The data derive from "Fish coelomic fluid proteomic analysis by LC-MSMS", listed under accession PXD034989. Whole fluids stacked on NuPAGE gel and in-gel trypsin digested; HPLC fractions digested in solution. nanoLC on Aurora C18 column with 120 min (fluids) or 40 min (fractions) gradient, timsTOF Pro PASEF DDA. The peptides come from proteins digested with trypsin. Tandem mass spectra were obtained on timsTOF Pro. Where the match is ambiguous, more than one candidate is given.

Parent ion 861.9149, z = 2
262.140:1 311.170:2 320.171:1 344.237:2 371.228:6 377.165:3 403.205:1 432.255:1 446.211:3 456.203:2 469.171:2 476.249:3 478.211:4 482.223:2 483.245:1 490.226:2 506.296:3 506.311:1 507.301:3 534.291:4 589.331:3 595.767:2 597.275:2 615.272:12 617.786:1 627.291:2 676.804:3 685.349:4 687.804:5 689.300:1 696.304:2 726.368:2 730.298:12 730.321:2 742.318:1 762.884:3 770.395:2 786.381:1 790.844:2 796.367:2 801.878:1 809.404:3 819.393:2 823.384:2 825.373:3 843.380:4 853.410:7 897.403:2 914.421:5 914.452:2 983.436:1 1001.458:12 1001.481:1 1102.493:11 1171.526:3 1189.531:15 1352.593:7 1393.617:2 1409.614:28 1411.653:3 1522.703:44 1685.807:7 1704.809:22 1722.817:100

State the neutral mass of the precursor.
Neutral mass = 2 × (m/z − 1.00728) = 1721.815 Da.

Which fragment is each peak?
y2	262.140
y3	377.165
y4	478.211
y5	615.272
y6	730.298
y7	843.380
y8	914.421
y9	1001.458
y10	1102.493
y11	1189.531
y12	1352.593
y12(2+)	676.804
y13	1409.614
y14	1522.703
b4	371.228
b5	534.291
b8	809.404
y7-18	825.373
y9-18	983.436
y11-18	1171.526
y13-18(2+)	696.304
a5	506.296
prec	1722.817
int(DHTD)	469.171

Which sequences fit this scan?
SLLGYSTSALDHTDDK
Assignment confidence: near certain